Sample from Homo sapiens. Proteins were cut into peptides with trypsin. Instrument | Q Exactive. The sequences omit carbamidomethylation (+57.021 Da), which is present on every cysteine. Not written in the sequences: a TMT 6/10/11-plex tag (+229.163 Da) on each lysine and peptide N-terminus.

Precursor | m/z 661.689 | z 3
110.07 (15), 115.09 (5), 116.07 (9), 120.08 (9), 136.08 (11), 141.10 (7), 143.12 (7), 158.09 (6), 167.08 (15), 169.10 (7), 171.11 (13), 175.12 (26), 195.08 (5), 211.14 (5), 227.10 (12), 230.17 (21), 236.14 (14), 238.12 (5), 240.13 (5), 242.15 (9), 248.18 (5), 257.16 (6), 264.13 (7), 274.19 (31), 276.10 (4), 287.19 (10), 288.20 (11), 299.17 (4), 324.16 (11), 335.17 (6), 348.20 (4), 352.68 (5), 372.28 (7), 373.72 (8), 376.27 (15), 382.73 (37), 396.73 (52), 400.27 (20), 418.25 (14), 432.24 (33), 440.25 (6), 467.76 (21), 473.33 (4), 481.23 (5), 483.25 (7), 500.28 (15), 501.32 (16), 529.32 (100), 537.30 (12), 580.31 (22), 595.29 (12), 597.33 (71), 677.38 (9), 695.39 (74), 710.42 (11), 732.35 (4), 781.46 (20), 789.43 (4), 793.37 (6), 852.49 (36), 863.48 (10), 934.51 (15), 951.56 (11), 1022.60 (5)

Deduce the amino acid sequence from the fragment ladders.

Precursor at m/z 661.689 and 3+, hence neutral mass 1982.045 Da.

In the y series, reading runs from the C-terminus and begins at water plus a proton (19.018):
y1 175.12: +156.10 = R
y2 274.19: +99.07 = V
y4 500.28: +226.09 = a gap that may be E + P (this step gives no order)
y5 597.33: +97.05 = P
y6 710.42: +113.09 = L/I
y7 781.46: +71.04 = A
y8 852.49: +71.03 = A
y9 951.56: +99.07 = V
y10 1022.60: +71.04 = A
MH+ - last y ion: 960.45 = an unread stretch

b series, N-terminal end first, starting from the mass of a proton (1.007):
b1 287.19: +286.18 = G with the terminal +229.16
b2 400.27: +113.08 = L/I
b3 529.32: +129.05 = E
b ion 793.37: +264.05 = an unread stretch

From b 793.37, y 1022.60 and the neutral mass: 168.09 = a gap that may be A + P (this step gives no order)

That gives GLE<gap 264.05><gap 168.09>AVAALP<gap 226.09>VR; these steps do not settle the rest. Each L may be isoleucine.

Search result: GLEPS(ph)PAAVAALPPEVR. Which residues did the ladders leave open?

264.05: PS(ph), 264.051 by calculation
168.09: PA, 168.090 by calculation
226.09: PE, 226.095 by calculation
The peptide's calculated mass is 1982.044 Da.

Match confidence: confident
Annotated peaks:
* 141.10 = int. PA-CO
* 143.12 = int. AV-CO
* 158.09 = y1-NH3
* 169.10 = int. PA
* 171.11 = int. AV
* 175.12 = y1
* 211.14 = int. LP
* 227.10 = int. EP
* 230.17 = intact tag
* 240.13 = int. PAA
* 242.15 = int. AAV
* 257.16 = y2-NH3
* 274.19 = y2
* 287.19 = b1
* 299.17 = y5^2+
* 324.16 = int. PPE
* 372.28 = a2
* 400.27 = b2
* 483.25 = y4-NH3
* 500.28 = y4
* 501.32 = a3
* 529.32 = b3
* 580.31 = y5-NH3
* 597.33 = y5
* 695.39 = b5-H3PO4
* 710.42 = y6
* 781.46 = y7
* 793.37 = b5
* 852.49 = y8
* 863.48 = b7-H3PO4
* 934.51 = b8-H3PO4
* 951.56 = y9
* 1022.60 = y10